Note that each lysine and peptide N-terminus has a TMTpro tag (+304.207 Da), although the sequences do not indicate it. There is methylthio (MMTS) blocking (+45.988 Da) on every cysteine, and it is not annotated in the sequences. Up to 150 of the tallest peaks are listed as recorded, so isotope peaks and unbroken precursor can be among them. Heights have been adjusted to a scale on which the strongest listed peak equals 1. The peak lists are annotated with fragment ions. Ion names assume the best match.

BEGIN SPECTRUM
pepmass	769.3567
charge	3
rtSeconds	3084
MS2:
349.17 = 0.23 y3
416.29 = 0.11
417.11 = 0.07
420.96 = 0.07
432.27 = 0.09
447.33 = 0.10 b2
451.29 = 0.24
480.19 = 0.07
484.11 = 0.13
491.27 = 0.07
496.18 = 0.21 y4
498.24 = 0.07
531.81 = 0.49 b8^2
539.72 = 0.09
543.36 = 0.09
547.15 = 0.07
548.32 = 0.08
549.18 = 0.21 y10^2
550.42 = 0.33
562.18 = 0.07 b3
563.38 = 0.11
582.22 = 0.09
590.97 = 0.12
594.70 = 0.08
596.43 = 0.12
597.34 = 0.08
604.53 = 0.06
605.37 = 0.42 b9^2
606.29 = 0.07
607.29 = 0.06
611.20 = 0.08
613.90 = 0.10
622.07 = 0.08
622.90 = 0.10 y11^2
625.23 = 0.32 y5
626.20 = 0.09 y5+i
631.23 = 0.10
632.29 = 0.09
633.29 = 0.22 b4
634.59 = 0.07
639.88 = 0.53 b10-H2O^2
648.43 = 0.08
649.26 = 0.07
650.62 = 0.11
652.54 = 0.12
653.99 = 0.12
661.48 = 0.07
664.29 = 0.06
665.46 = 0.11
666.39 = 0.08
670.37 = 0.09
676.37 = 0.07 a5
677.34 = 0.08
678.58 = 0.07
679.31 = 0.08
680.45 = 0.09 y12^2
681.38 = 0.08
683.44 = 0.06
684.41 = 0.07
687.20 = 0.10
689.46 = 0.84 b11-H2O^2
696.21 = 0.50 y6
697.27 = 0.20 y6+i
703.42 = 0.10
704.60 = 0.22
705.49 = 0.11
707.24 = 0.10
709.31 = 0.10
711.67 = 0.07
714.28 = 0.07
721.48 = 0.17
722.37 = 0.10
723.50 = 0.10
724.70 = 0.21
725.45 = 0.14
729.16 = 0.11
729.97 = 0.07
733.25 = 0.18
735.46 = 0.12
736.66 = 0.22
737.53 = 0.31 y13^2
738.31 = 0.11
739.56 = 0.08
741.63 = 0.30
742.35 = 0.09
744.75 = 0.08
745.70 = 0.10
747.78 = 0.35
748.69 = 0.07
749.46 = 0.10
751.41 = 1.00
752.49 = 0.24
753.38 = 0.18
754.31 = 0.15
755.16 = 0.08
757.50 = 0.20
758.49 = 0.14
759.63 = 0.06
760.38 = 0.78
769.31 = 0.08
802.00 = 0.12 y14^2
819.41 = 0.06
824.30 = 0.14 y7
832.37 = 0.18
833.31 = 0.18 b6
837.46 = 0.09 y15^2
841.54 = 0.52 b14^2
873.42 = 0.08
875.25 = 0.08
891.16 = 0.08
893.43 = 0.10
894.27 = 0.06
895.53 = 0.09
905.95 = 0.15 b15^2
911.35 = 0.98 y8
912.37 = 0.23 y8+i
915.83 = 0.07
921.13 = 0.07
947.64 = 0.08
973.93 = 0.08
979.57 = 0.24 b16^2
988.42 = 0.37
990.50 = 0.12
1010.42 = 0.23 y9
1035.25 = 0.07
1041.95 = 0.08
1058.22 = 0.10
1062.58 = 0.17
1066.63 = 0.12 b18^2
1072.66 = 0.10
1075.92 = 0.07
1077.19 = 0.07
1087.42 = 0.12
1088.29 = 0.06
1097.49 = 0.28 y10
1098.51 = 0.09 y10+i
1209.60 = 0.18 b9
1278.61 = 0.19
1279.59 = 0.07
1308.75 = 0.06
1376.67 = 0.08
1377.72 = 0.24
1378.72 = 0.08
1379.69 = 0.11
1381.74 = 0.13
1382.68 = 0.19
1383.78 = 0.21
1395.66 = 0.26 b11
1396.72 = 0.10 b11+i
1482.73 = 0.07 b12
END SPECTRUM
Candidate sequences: {"AAN(+0.98)AAENDFSVSQAEM(+15.99)SSR": "medium, 65%", "AANAAEN(+0.98)DFSVSQAEM(+15.99)SSR": "very low, 30%"}
The fragments leave the site open.
Source protein: ATP-binding cassette sub-family F member 1 (ABCF1, Q8NE71)
Protein positions: 276-294
Taxon: Homo sapiens
Precursor neutral mass: 2305.048 Da

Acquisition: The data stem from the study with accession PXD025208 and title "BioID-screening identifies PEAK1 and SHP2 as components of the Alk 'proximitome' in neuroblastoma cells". Species of origin: Homo sapiens. Conditions of this sample: strain: neuroblastoma cell line expressing inducible ALK-BirA*; material: cells; extract: streptavidin pull-down of biotinylated proteins. The digesting enzyme was trypsin. Acquisition: CID on Orbitrap Fusion Lumos. Fragment masses are of low resolution, good to about 0.5 m/z.